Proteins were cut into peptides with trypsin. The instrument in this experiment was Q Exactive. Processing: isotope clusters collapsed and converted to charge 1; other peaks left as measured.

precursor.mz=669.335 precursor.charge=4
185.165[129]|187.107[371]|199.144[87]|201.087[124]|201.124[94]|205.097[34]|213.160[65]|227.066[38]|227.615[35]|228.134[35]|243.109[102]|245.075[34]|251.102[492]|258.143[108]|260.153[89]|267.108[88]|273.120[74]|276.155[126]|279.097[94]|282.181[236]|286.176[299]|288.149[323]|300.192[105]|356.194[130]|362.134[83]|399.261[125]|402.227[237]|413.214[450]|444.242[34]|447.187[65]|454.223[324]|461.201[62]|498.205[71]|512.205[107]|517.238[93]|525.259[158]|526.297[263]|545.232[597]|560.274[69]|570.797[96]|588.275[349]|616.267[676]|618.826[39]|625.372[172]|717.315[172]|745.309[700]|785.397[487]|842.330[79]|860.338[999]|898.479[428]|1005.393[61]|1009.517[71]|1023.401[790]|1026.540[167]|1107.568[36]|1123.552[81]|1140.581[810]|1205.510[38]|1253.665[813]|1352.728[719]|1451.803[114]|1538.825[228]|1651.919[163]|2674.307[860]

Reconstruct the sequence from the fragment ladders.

The precursor appears at m/z 669.335 with charge 4+; its neutral mass is 2673.311 Da.

y ladder, starting at 19.018 for water plus a proton, read from the C-terminus:
y2 276.155: +257.137 = a gap, perhaps E + K, or R + T
y3 413.214: +137.059 = H
y4 526.297: +113.083 = L/I
y5 625.372: +99.075 = V
y6 785.397: +160.025 = C(+57.02)
y7 898.479: +113.082 = L/I
y8 1026.540: +128.061 = Q
y9 1140.581: +114.041 = N
y10 1253.665: +113.084 = L/I
y11 1352.728: +99.063 = V
y12 1451.803: +99.075 = V
y13 1538.825: +87.022 = S
y14 1651.919: +113.094 = L/I
Final y -> MH+: 1022.40 = an open gap

With a proton (1.007) as the starting point, the b ladder from the N-terminus reads:
b2 288.149: +287.142 = a gap, perhaps M + R, or T + W
b4 545.232: +257.083 = a gap, perhaps C(+57.02) + P, or E + Q
b5 616.267: +71.035 = A
b6 745.309: +129.042 = E
b7 860.338: +115.029 = D
b8 1023.401: +163.063 = Y

Reading, N- to C-terminus: <gap 287.142><gap 257.083>AEDYLSVVLNQLC[Carbamidomethyl]VLH<gap 257.137> (unresolved stretches are given as masses). L stands for leucine or isoleucine, which have the same mass.

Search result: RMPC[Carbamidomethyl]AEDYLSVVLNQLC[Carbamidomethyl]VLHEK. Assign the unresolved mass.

287.142 Da is RM, whose residues add up to 287.142.
257.083 Da is PC[Carbamidomethyl], whose residues add up to 257.083.
257.137 Da is EK, whose residues add up to 257.138.
Whole peptide: calculated 2673.308 Da, measured 2673.311.

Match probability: 99%
What each peak is:
860.34 b7
2674.31 prec
1253.67 y10
1140.58 y9
1023.40 b8
1352.73 y11
745.31 b6
616.27 b5
545.23 b4
251.10 int. DY-CO
785.40 y6
413.21 y3
898.48 y7
187.11 int. SV
588.28 a5
288.15 b2
286.18 int. SVV
526.30 y4
282.18 int. LSV-H2O
1538.83 y13
717.32 a6
625.37 y5
1026.54 y8
1651.92 y14
356.19 int. LNQ
185.17 int. VL-CO
276.16 y2
399.26 int. LSVV
201.09 int. AE
1451.80 y12
258.14 y2-H2O
512.21 b8++
300.19 int. LSV
243.11 int. NQ
570.80 y9++
201.12 int. LS
279.10 int. DY
517.24 a4
260.15 a2
267.11 int. HE
199.14 int. VV
1123.55 y9-NH3
842.33 b7-H2O
273.12 b4++
1009.52 y8-NH3
213.16 int. VL
1005.39 b8-H2O
618.83 y10-NH3++
1205.51 b10-H2O
227.07 int. ED-H2O
228.13 int. LN
245.08 int. ED